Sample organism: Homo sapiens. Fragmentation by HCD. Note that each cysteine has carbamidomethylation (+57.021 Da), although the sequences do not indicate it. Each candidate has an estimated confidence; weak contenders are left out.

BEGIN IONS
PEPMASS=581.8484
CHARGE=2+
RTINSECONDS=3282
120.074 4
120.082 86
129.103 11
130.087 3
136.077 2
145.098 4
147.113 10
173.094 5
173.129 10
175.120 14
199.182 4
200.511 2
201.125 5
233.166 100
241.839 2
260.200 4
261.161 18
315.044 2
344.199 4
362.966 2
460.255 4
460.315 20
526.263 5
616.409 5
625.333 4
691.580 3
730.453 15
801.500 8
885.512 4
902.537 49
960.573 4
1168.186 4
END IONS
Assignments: 147.113 (y1); 260.200 (y2); 460.315 (y4); 616.409 (y6); 730.453 (y7); 801.500 (y8); 902.537 (y9); 261.161 (b2); 129.103 (y1-H2O); 130.087 (y1-NH3); 885.512 (y9-NH3); 344.199 (b3-H2O); 233.166 (a2); 145.098 (int TA-CO); 173.094 (int TA); 173.129 (int SL-CO); 201.125 (int SL); 120.082 (immonium F)
First choice: FITANGVSLLK, probability 0.99
Cleavages seen: 7 of 10 | Protein match: Protein unc-45 homolog A (UNC45A, Q9H3U1) | Residues whose order the peaks leave open: F1-I2, G6-V7, S8-L9